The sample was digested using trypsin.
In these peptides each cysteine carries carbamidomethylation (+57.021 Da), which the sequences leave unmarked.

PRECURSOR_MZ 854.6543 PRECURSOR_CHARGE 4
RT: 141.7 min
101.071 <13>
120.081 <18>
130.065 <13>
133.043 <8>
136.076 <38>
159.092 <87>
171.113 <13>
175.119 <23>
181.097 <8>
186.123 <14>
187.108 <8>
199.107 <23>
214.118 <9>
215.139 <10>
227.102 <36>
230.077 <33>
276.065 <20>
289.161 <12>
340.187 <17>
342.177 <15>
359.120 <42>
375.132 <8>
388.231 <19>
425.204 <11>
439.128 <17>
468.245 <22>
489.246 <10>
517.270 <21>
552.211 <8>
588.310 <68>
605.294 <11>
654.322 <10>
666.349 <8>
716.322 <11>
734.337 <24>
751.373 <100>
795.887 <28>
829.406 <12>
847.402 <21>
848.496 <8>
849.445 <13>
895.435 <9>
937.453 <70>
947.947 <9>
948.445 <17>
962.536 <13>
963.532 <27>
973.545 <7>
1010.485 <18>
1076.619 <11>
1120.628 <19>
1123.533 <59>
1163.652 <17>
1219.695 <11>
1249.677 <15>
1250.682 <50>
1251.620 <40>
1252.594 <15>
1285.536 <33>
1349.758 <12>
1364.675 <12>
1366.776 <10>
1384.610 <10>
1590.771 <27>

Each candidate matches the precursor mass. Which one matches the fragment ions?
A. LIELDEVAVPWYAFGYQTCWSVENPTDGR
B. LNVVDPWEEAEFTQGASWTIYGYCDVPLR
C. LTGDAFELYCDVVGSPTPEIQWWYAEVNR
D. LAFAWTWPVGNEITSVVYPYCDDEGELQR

C, which is LTGDAFELYCDVVGSPTPEIQWWYAEVNR.

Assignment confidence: 99%
Marked peaks: 101.071: immonium Q; 120.081: immonium F; 133.043: immonium C(cam); 136.076: immonium Y; 159.092: immonium W; 171.113: int(PT-CO); 175.119: y1+; 181.097: int(PT-H2O); 186.123: int(VN-CO); 199.107: int(PT); 214.118: int(VN); 215.139: b2+; 227.102: int(PE); 276.065: int(CD); 289.161: y2+; 340.187: int(PEI); 375.132: int(CDV); 388.231: y3+; 425.204: int(PTPE); 439.128: int(YCD); 468.245: int(PEIQ); 517.270: y4+; 552.211: int(LYCD); 588.310: y5+; 605.294: b6+; 654.322: int(PEIQW); 666.349: int(PTPEIQ); 716.322: b7-H2O+; 734.337: b7+; 751.373: y6+; 795.887: y12++; 829.406: b8-H2O+; 937.453: y7+; 1010.485: b9+; 1123.533: y8+; 1285.536: b11+; 1364.675: y10+; 1384.610: b12+; 1590.771: y12+